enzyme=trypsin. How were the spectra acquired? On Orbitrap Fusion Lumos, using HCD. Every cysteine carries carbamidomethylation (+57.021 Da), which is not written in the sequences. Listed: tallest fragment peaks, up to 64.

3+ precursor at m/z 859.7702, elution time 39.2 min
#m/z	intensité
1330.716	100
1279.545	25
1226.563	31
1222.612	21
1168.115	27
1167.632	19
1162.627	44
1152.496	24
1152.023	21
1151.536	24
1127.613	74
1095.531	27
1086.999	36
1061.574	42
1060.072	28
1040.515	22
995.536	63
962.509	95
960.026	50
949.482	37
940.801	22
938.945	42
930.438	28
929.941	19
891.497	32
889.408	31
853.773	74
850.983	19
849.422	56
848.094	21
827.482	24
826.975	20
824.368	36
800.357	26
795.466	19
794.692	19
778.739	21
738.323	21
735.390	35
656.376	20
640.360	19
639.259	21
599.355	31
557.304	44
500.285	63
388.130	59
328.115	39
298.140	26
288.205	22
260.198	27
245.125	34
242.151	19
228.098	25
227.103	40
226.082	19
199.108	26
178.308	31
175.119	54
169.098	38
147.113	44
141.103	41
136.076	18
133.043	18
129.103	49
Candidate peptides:
* ENSQEAHEAIRPSDVNVLAEQLK	very likely, 90%
PTMs: none
Monoisotopic mass: 2576.2831 Da
Precursor error: +2.2 ppm
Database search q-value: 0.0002
Neutral mass: 2576.289 Da
Stretches of unproven order: E1-N2, S3-Q4, A9-N16, L18-E20
Fragment annotation:
m/z 147.11: y1
m/z 260.20: y2
m/z 826.98: y15²⁺
m/z 891.50: y16²⁺
m/z 960.03: y17²⁺
m/z 995.54: y18²⁺
m/z 1060.07: y19²⁺
m/z 778.74: y21³⁺
m/z 889.41: b16²⁺
m/z 938.95: b17²⁺
m/z 1095.53: b20²⁺
m/z 129.10: y1-H2O
m/z 226.08: b2-H2O
m/z 929.94: b17-H2O²⁺
m/z 930.44: b17-NH3²⁺
m/z 853.77: prec-H2O³⁺
m/z 827.48: y15²⁺+i